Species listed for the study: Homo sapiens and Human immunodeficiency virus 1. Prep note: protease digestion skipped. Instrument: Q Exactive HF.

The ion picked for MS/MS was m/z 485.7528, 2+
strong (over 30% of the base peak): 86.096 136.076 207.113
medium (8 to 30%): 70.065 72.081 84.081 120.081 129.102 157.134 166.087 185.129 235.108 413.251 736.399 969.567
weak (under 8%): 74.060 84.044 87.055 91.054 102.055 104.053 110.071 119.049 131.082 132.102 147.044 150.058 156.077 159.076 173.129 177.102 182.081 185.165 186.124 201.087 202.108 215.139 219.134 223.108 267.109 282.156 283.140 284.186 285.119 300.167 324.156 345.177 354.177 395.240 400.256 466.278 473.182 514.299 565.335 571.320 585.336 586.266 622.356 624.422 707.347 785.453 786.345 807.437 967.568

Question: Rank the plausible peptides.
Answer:
- YANGKLTGF [confident]

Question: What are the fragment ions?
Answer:
74.060,T immonium
84.081,K-NH3 immonium
86.096,L/I immonium
87.055,N immonium
120.081,F immonium
131.082,int. TG-CO
136.076,Y immonium
159.076,int. TG
166.087,y1
186.124,int. GK
207.113,a2
215.139,int. LT
223.108,y2
235.108,b2
300.167,int. NGK
324.156,y3
400.256,int. GKLT
413.251,int. NGKL
565.335,y5
622.356,y6
736.399,y7
807.437,y8

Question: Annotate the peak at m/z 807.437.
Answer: m/z 807.437 is assigned as y8, that is, the last 8 residues (ANGKLTGF), charge 1+.

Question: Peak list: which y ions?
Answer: y1, y2, y3, y5, y6, y7 and y8.